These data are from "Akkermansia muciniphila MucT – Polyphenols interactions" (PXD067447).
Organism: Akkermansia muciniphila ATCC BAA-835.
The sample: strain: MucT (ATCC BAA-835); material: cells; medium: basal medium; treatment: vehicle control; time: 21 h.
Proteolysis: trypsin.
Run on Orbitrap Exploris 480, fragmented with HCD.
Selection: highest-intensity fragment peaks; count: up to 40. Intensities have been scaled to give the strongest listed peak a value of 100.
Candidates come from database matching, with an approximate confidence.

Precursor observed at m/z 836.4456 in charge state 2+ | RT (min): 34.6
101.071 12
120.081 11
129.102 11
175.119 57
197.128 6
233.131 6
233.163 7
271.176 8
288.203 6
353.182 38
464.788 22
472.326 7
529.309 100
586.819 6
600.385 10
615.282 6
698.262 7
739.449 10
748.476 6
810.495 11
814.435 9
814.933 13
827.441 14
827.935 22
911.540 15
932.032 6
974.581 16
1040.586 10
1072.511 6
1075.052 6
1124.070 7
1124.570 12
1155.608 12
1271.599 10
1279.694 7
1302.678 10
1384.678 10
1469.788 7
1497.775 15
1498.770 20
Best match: (pyro)-QIQFDETARQALLR [secure]
Modified residues: cyclisation to pyroglutamate on the N-terminus
Molecular formula: C73H118N22O23
Monoisotopic mass: 1670.8740 Da
Precursor error: +1.6 ppm
Intensity explained: 79%
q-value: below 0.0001
Organism: Akkermansia muciniphila
Precursor neutral mass: 1670.877 Da
Annotation:
- immonium Q, 101.071
- immonium F, 120.081
- y1, 175.119
- a2, 197.128
- y2-NH3, 271.176
- y2, 288.203
- b3, 353.182
- y8++, 464.788
- y4, 472.326
- y9++, 529.309
- y10++, 586.819
- y5, 600.385
- b5, 615.282
- y6-NH3, 739.449
- y7-NH3, 810.495
- p-H2O++, 827.441
- p-NH3++, 827.935
- y8-NH3, 911.540
- y9-NH3, 1040.586
- b9, 1072.511
- y10-NH3, 1155.608
- b11, 1271.599
- y11-NH3, 1302.678
- b12, 1384.678
- b13, 1497.775
- b13 isotope, 1498.770